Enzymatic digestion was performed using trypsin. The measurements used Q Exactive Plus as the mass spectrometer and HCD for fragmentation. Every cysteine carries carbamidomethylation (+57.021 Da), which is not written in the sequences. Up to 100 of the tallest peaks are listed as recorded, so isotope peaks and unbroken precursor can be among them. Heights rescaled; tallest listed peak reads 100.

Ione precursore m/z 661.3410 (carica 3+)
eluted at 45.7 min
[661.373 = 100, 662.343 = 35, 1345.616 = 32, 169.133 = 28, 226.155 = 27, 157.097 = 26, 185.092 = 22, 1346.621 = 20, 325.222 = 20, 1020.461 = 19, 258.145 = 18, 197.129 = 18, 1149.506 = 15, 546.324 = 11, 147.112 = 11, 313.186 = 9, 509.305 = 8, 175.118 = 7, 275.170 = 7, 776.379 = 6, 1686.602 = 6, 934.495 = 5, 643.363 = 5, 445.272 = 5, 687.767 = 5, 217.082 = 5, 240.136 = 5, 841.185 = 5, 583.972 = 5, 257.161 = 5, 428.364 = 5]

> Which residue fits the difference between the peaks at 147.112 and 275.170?
The two peaks differ by 128.058; this matches glutamine (Q), residue mass 128.059.

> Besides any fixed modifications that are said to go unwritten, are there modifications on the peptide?
None to report.

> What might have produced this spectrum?
SPKPVKPVEDEDDTGLQK (near certain)

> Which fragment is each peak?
{"147.112": "y1", "157.097": "b3^2", "169.133": "internal PV-28", "185.092": "b2", "197.129": "internal PV", "217.082": "internal DT", "226.155": "internal PK", "257.161": "y2-18", "258.145": "y2-17", "275.170": "y2", "313.186": "b3", "325.222": "internal KPV", "445.272": "y4", "509.305": "b5", "546.324": "y5", "776.379": "y7", "1020.461": "y9", "1149.506": "y10", "1345.616": "y12", "1346.621": "y12+i"}

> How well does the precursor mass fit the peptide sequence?
The theoretical m/z is 661.3407, which gives an error of +0.4 ppm.

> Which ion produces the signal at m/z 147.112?
Assignment for m/z 147.112: y1, i.e. the last residue (K), charge 1+.

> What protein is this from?
Protocadherin 1 (Pcdh1, F7BJK1), residues 757 to 774.

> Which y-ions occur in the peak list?
y1, y2, y4, y5, y7, y9, y10 and y12.